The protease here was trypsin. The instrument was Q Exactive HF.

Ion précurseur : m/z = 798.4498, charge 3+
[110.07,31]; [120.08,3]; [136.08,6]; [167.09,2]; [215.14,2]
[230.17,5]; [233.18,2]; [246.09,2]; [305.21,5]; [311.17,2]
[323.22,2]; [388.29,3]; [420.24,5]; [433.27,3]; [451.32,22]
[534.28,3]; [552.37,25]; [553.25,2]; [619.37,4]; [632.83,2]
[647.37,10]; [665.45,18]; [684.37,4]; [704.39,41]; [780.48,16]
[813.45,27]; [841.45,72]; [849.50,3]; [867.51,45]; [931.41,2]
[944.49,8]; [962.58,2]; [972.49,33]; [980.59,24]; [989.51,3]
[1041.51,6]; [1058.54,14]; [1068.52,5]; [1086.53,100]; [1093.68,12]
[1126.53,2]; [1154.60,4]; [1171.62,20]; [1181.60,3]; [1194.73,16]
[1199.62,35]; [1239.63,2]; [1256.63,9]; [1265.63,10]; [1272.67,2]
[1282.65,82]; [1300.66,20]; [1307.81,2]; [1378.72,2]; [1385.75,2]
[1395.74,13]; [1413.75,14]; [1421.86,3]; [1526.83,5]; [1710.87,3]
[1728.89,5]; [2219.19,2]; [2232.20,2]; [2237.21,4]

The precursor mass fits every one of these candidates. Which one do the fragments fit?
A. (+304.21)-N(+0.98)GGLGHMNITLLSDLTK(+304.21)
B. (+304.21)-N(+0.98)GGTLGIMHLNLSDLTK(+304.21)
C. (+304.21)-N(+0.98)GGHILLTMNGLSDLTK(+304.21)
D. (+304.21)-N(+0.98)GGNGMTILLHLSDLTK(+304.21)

Candidate A.

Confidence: 99%
Fragment annotation:
451.32 → y1 +K(+304.21)
552.37 → y2 +T
665.45 → y3 +L
780.48 → y4 +D
867.51 → y5 +S
980.59 → y6 +L
1093.68 → y7 +L
1194.73 → y8 +T
1307.81 → y9 +I
1421.86 → y10 +N
420.24 → b1 +(+304.21)-N(+0.98)
534.28 → b3 +GG
647.37 → b4 +L
704.39 → b5 +G
841.45 → b6 +H
972.49 → b7 +M
1086.53 → b8 +N
1199.62 → b9 +I
1300.66 → b10 +T
1413.75 → b11 +L
1526.83 → b12 +L
1728.89 → b14 +SD
849.50 → y5-H2O
962.58 → y6-H2O
1068.52 → b8-H2O
1181.60 → b9-H2O
1282.65 → b10-H2O
1395.74 → b11-H2O
1710.87 → b14-H2O
619.37 → a4
813.45 → a6
944.49 → a7
1058.54 → a8
1171.62 → a9
1272.67 → a10
1385.75 → a11
215.14 → int(IT)
246.09 → int(MN)
110.07 → imm H
305.21 → intact tag